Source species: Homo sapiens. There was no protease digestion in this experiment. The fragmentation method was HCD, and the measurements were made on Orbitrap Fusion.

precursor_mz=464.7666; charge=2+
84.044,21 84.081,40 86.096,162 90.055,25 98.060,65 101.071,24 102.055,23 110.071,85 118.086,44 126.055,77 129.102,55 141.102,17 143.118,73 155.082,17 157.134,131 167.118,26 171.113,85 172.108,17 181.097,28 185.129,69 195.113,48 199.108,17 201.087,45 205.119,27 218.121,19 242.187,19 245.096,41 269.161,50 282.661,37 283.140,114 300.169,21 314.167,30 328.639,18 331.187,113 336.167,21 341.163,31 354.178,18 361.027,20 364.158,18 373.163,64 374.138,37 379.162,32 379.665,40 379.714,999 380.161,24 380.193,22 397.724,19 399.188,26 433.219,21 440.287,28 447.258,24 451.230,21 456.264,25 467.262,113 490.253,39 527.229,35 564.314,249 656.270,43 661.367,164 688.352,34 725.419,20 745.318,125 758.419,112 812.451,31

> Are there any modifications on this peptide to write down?
No, none.

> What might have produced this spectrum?
1. VAPPPPTHL	99%

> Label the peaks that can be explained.
269.161 (y2), 467.262 (y4), 564.314 (y5), 282.661 (y5^2+), 661.367 (y6), 331.187 (y6^2+), 758.419 (y7), 379.714 (y7^2+), 171.113 (b2), 143.118 (a2), 167.118 (internal PP-CO), 181.097 (internal PT-H2O), 195.113 (internal PP), 199.108 (internal PT), 336.167 (internal PTH), 433.219 (internal PPTH), 86.096 (L/I immonium), 110.071 (H immonium)
Another precursor seems to contribute: KLPTPTSSV [z=2] - 118.086 (y1), 205.119 (y2), 242.187 (b2), 440.287 (b4), 490.253 (y5), 688.352 (y7), 725.419 (b7), 812.451 (b8)